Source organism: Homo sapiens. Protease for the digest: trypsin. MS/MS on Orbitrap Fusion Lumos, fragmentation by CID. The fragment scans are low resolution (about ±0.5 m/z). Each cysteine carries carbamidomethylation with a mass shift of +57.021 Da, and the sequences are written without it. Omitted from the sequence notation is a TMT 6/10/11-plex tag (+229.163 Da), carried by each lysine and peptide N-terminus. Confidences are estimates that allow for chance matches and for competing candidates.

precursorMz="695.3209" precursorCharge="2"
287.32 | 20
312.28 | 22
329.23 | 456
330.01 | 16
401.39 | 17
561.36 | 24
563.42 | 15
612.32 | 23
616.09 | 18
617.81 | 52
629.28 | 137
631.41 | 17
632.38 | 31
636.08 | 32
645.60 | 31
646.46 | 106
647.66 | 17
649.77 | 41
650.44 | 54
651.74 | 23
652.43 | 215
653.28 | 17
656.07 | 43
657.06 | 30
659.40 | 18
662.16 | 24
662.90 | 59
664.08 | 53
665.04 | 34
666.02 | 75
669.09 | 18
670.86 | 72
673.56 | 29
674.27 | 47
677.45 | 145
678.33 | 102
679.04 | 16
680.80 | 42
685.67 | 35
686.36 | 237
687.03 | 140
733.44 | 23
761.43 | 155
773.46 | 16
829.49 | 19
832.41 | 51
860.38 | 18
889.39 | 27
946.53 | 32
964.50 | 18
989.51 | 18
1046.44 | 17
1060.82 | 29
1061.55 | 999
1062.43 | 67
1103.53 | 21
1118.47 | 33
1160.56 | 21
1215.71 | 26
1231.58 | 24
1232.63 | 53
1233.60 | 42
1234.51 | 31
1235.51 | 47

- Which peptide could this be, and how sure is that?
  * GGGCAEAGGDGPR - 0.99

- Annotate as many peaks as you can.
  312.28 y(3)-NH3, 329.23 y(3), 561.36 b(4), 612.32 y(7)-NH3, 629.28 y(7), 632.38 b(5), 686.36 precursor-H2O++, 733.44 a(6), 761.43 b(6), 832.41 b(7), 889.39 b(8), 946.53 b(9), 1061.55 b(10), 1062.43 b(10) iso1, 1103.53 y(12), 1118.47 b(11), 1215.71 b(12)

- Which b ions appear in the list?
  b4, b5, b6, b7, b8, b9, b10, b11 and b12.

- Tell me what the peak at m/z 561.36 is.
  m/z 561.36 represents b(4), namely the first 4 residues (GGGC), charge 1+.

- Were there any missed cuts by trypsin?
  Count: 0.

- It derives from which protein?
  Zinc finger protein 316 (ZNF316, A6NFI3), residues 506 to 518.